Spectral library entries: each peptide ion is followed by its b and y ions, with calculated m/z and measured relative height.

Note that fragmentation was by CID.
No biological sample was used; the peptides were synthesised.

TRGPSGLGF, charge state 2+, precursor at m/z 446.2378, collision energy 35
166.086	32	y1
223.108	62	y2
258.156	8	b2
315.178	1	b3
335.188	3	b7²⁺
336.192	5	y3
363.698	13	b8²⁺
393.213	4	y4
412.230	1	b4
499.262	9	b5
556.284	8	b6
577.298	1	y6
634.320	13	y7
669.368	100	b7
726.389	46	b8

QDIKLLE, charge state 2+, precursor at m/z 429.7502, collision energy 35
148.060	100	y1
243.140	12	b4²⁺
244.093	17	b2
261.145	39	y2
299.682	2	b5²⁺
308.207	7	y5²⁺
356.224	20	b6²⁺
357.177	20	b3
374.229	37	y3
485.272	5	b4
502.324	80	y4
598.356	7	b5
615.408	41	y5
711.440	44	b6
730.435	7	y6

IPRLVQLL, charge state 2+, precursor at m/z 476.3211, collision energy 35
245.186	31	y2
354.232	62	b6²⁺
367.245	8	b3
371.253	3	y6²⁺
373.245	9	y3
410.774	97	b7²⁺
419.779	23	y7²⁺
579.398	23	b5
585.397	4	y5
707.456	100	b6
741.498	4	y6
820.540	24	b7
838.551	10	y7

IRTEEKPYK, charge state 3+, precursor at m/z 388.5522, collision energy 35
147.113	8	y1
186.124	4	b3²⁺
204.118	8	y3²⁺
250.645	5	b4²⁺
268.166	2	y4²⁺
270.192	5	b2
310.176	18	y2
315.166	7	b5²⁺
332.687	35	y5²⁺
371.240	100	b3
379.214	68	b6²⁺
397.208	4	y6²⁺
407.229	79	y3
427.740	11	b7²⁺
447.732	6	y7²⁺
500.283	72	b4
509.272	40	b8²⁺
525.783	6	y8²⁺
535.324	4	y4
629.325	24	b5
664.366	2	y5
757.420	4	b6
854.473	2	b7

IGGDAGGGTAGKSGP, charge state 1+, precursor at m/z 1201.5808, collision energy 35
388.219	4	y4
445.241	5	y5
516.278	2	y6
528.241	1	b7
585.263	2	b8
674.347	10	y8
686.310	4	b9
731.368	12	y9
757.348	15	b10
788.390	22	y10
814.369	12	b11
859.427	100	y11
942.464	68	b12
974.454	4	y12
1029.496	50	b13
1031.475	28	y13
1086.517	84	b14
1088.497	6	y14

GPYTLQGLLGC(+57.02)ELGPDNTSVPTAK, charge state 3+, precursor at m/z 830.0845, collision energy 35
318.145	5	b3
319.198	2	y3
416.250	35	y4
419.193	8	b4
466.738	1	y9²⁺
515.319	18	y5
532.277	21	b5
543.775	11	y11²⁺
600.317	10	y12²⁺
602.351	8	y6
660.335	25	b6
664.838	6	y13²⁺
703.398	12	y7
717.357	17	b7
744.854	8	y14²⁺
773.364	56	y15²⁺
817.441	24	y8
886.448	6	y17²⁺
914.959	13	y18²⁺
932.468	6	y9
943.525	100	b9
978.988	27	y19²⁺
1000.546	13	b10
1029.521	51	y10
1035.530	24	y20²⁺
1086.054	4	y21²⁺
1086.543	43	y11
1160.577	10	b11
1167.586	5	y22²⁺
1199.627	6	y12
1216.112	5	y23²⁺
1289.620	26	b12
1328.669	2	y13
1402.703	32	b13
1459.725	23	b14
1671.805	2	b16

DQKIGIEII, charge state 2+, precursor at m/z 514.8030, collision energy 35
243.140	6	b4²⁺
244.093	25	b2
245.186	32	y2
271.650	3	b5²⁺
328.192	3	b6²⁺
372.188	11	b3
374.229	19	y3
392.714	14	b7²⁺
393.260	12	y7²⁺
449.256	100	b8²⁺
485.272	25	b4
487.313	59	y4
542.293	7	b5
544.334	12	y5
655.377	28	b6
657.418	19	y6
784.420	61	b7
785.513	66	y7
897.504	23	b8

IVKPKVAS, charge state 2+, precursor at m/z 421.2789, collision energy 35
177.087	5	y2
213.160	29	b2
251.155	1	y5²⁺
276.155	1	y3
315.203	54	y6²⁺
333.239	1	b6²⁺
341.255	4	b3
364.737	23	y7²⁺
368.758	22	b7²⁺
404.250	14	y4
501.303	92	y5
566.402	5	b5
629.398	100	y6
665.471	9	b6
728.466	10	y7
736.508	3	b7

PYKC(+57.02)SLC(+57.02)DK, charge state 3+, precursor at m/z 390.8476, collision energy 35
147.113	15	y1
261.123	15	b2
262.140	7	y2
268.131	4	y4²⁺
275.128	7	b4²⁺
318.644	7	b5²⁺
375.186	19	b6²⁺
422.170	30	y3
455.710	44	y7²⁺
512.715	56	b8²⁺
535.254	19	y4
537.241	100	y8²⁺
549.249	11	b4
622.286	7	y5
782.317	11	y6

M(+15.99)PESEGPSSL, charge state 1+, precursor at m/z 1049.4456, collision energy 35
374.138	8	b3
403.219	29	y4
460.240	22	y5
461.170	8	b4
589.283	26	y6
590.213	84	b5
647.234	55	b6
676.315	100	y7
805.357	35	y8
831.319	21	b8
902.410	21	y9
918.351	81	b9

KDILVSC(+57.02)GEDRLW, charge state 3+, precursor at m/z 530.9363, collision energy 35
205.097	10	y1
244.129	1	b2
285.186	3	b5²⁺
318.181	3	y2
328.703	2	b6²⁺
357.213	2	b3
359.680	1	y5²⁺
388.190	7	y6²⁺
408.718	2	b7²⁺
437.229	3	b8²⁺
468.206	16	y7²⁺
470.297	7	b4
474.282	4	y3
501.750	13	b9²⁺
511.722	65	y8²⁺
559.263	2	b10²⁺
561.256	7	y9²⁺
569.366	34	b5
589.309	13	y4
617.798	4	y10²⁺
637.314	11	b11²⁺
656.398	8	b6
674.340	4	y11²⁺
693.856	100	b12²⁺
718.352	6	y5
731.853	2	y12²⁺
775.373	14	y6
816.428	4	b7
873.450	1	b8